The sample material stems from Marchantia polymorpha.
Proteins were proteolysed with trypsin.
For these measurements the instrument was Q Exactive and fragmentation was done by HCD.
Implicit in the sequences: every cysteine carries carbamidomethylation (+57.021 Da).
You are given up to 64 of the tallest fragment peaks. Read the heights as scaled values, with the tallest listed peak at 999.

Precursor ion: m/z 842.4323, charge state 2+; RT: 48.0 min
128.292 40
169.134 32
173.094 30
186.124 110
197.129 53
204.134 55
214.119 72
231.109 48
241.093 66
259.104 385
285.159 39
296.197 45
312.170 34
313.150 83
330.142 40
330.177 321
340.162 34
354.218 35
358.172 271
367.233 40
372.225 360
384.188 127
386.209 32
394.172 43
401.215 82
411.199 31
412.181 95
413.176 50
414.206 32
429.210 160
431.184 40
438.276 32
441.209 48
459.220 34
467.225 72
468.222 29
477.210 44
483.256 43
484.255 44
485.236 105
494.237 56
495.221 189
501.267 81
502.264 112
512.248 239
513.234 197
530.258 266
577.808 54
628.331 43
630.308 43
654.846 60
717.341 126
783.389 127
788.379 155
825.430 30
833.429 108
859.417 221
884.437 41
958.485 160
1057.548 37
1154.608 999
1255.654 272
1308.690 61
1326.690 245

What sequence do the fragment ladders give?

With a charge of 2+, the precursor at m/z 842.4323 amounts to 1682.850 Da as a neutral molecule.

Stepping through the y ions from the C-terminus, beginning from water plus a proton (19.018):
y2 204.134: +185.116 = a gap that may be G + K (this step gives no order)
y4 372.225: +168.091 = a gap that may be A + P (this step gives no order)
y5 501.267: +129.042 = E
y6 630.308: +129.041 = E
y7 717.341: +87.033 = S
y8 788.379: +71.038 = A
y9 859.417: +71.038 = A
y10 958.485: +99.068 = V
y11 1057.548: +99.063 = V
y12 1154.608: +97.060 = P
y13 1255.654: +101.046 = T
y14 1326.690: +71.036 = A
From the final y ion to the full peptide (MH+): 357.17 = a gap of unknown composition

b series from the N-terminal end, starting value H+ (1.007):
b? 259.104: +258.097 = perhaps E + E
b? 358.172: +99.068 = V
b? 429.210: +71.038 = A
b? 530.258: +101.048 = T

The steps fix {258.097}VATPVVAASEE{168.091}{185.116}, where a mass stands for residues that they leave open.

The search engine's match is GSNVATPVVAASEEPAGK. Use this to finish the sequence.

- GSN: calculated 258.096, observed 258.097
- PA: calculated 168.090, observed 168.091
- GK: calculated 185.116, observed 185.116
The whole peptide comes to 1682.848 Da, against 1682.850 measured.

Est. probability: 99%
Fragment matches: [(204.134, "y2 +GK"), (372.225, "y4 +PA"), (501.267, "y5 +E"), (630.308, "y6 +E"), (717.341, "y7 +S"), (788.379, "y8 +A"), (859.417, "y9 +A"), (958.485, "y10 +V"), (1057.548, "y11 +V"), (1154.608, "y12 +P"), (577.808, "y12++"), (1255.654, "y13 +T"), (628.331, "y13++"), (1326.690, "y14 +A"), (259.104, "b3 +GSN"), (358.172, "b4 +V"), (429.210, "b5 +A"), (530.258, "b6 +T"), (186.124, "y2-H2O"), (483.256, "y5-H2O"), (1308.690, "y14-H2O"), (654.846, "y14-H2O++"), (241.093, "b3-H2O"), (340.162, "b4-H2O"), (411.199, "b5-H2O"), (412.181, "b5-NH3"), (512.248, "b6-H2O"), (513.234, "b6-NH3"), (231.109, "a3"), (330.177, "a4"), (401.215, "a5"), (502.264, "a6"), (833.429, "p-H2O++"), (169.134, "internal PV-CO"), (173.094, "internal AT"), (197.129, "internal PV"), (214.119, "internal NV"), (296.197, "internal PVV"), (367.233, "internal PVVA")]